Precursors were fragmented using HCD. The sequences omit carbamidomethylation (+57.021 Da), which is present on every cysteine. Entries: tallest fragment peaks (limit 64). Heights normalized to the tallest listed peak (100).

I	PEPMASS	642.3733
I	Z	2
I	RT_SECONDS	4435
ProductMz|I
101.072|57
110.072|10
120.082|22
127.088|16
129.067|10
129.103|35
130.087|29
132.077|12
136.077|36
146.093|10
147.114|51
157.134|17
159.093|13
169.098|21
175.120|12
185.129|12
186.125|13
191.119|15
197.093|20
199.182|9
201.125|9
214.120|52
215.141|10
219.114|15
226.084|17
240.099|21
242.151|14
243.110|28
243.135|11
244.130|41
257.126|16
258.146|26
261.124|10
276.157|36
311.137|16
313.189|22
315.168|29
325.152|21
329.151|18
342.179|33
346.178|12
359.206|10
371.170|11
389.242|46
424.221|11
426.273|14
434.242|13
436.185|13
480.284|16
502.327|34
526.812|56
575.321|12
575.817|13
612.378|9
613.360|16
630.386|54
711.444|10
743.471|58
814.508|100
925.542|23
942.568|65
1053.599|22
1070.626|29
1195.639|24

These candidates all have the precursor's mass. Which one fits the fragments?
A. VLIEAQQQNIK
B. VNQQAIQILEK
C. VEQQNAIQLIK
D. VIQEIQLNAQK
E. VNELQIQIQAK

Final answer: B, VNQQAIQILEK. Matched b and y ion counts: 1 for A, 11 for B, 1 for C, 1 for D and 3 for E.

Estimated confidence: confident, 99%
Peak labels: 814.51 y7, 942.57 y8, 743.47 y6, 101.07 imm. Q, 526.81 y9-H2O^2, 630.39 y5, 214.12 b2, 147.11 y1, 389.24 y3, 276.16 y2, 129.10 y1-H2O, 502.33 y4, 342.18 b3, 1070.63 y9, 130.09 y1-NH3, 243.11 int(NQ), 258.15 y2-H2O, 925.54 y8-NH3, 313.19 int(QAI), 1053.60 y9-NH3, 325.15 b3-NH3, 197.09 b2-NH3, 157.13 int(AI-CO), 257.13 int(QQ), 613.36 y5-NH3, 426.27 int(AIQI), 242.15 int(IQ), 186.13 a2, 185.13 int(AI), 371.17 int(NQQ), 243.14 int(LE), 215.14 int(LE-CO), 612.38 y5-H2O